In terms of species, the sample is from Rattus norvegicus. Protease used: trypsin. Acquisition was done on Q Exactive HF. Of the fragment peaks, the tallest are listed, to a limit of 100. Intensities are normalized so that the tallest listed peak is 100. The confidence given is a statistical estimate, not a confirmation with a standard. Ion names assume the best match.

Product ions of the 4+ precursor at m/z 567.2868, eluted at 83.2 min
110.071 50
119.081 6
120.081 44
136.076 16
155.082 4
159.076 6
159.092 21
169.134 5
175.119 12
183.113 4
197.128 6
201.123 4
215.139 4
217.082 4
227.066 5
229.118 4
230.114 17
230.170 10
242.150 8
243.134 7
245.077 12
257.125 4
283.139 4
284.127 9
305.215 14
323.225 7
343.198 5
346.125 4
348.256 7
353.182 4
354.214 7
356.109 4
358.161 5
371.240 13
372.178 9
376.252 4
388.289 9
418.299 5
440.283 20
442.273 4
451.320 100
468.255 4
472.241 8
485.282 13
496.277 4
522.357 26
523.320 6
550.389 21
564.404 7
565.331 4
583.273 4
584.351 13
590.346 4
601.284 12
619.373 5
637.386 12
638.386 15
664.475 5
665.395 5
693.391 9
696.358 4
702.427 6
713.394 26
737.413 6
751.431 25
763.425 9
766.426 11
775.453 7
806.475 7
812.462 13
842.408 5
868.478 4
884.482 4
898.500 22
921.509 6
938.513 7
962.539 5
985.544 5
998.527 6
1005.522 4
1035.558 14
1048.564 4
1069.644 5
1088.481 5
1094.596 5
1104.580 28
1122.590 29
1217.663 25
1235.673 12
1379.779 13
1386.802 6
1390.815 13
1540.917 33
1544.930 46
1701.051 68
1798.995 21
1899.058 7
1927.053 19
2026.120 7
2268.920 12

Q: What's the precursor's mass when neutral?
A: Taking the proton mass 1.00728 off the m/z and then multiplying by 4 gives 2265.118 Da.

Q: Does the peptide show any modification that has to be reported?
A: Yes, this peptide carries a TMTpro tag on K17.

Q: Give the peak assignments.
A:
mz,ion
451.320,y1 +K(tmtpro)
522.357,y2 +A
637.386,y3 +D
766.426,y4 +E
938.513,y6 +AT
230.114,b2 +TQ
343.198,b3 +L
472.241,b4 +E
601.284,b5 +E
619.373,y3-H2O
1048.564,y7-H2O
583.273,b5-H2O
696.358,b6-H2O
305.215,cleaved tag

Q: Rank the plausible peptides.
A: {"TQLEELEDELQATEDAK(tmtpro)": "confident, 99%"}

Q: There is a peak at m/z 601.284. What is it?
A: The peak at m/z 601.284 is assigned to b5, which represents the first 5 residues (TQLEE), charge 1+.

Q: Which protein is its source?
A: Myosin-10 (Myh10, Q9JLT0), residues 1546 to 1562; number of other genes with the same peptide: 2.

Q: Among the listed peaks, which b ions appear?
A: b2, b3, b4 and b5.

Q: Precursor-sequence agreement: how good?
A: Taking 567.2869 as the calculated m/z, the error equals -0.2 ppm.